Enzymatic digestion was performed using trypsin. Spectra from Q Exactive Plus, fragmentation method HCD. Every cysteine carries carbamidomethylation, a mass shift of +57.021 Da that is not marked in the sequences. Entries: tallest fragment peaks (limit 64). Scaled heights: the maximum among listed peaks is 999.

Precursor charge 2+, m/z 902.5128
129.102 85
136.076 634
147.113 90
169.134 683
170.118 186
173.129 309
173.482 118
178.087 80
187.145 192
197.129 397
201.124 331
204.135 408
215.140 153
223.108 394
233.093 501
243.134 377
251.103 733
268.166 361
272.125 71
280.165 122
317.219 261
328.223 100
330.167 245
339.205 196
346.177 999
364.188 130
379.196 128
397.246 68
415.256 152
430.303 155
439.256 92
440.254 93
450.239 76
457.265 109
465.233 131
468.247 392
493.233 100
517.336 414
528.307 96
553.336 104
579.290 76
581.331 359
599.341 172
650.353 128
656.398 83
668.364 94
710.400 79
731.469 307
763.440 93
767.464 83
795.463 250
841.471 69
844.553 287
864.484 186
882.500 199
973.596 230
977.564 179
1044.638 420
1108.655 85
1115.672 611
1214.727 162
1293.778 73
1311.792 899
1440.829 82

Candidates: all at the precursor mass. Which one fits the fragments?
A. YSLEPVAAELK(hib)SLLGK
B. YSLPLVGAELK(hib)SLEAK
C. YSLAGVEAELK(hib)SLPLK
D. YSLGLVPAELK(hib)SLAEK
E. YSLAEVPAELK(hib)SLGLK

Choose A, YSLEPVAAELK(hib)SLLGK. Matching the b and y ions to the spectrum gives 17 for A, 4 for B, 4 for C, 4 for D and 11 for E.

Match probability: 0.90
Ions assigned:
  129.102 y1-H2O
  136.076 imm(Y)
  147.113 y1
  169.134 PV-CO internal
  173.129 SL-CO internal
  197.129 PV internal
  201.124 SL internal
  204.135 y2
  215.140 LE-CO internal
  223.108 a2
  233.093 b2-H2O
  243.134 LE internal
  251.103 b2
  268.166 PVA internal
  272.125 AAE internal
  317.219 y3
  328.223 LK(hib) internal
  330.167 SLE internal
  339.205 PVAA internal
  346.177 b3-H2O
  364.188 b3
  397.246 LK(hib)S-H2O internal
  415.256 LK(hib)S internal
  430.303 y4
  439.256 LEPV internal
  457.265 ELK(hib) internal
  465.233 a4
  468.247 PVAAE internal
  493.233 b4
  517.336 y5
  528.307 AELK(hib) internal
  581.331 PVAAEL internal
  656.398 y12²⁺
  731.469 y6
  844.553 y7
  973.596 y8
  1044.638 y9
  1115.672 y10
  1214.727 y11
  1293.778 y12-H2O
  1311.792 y12
  1440.829 y13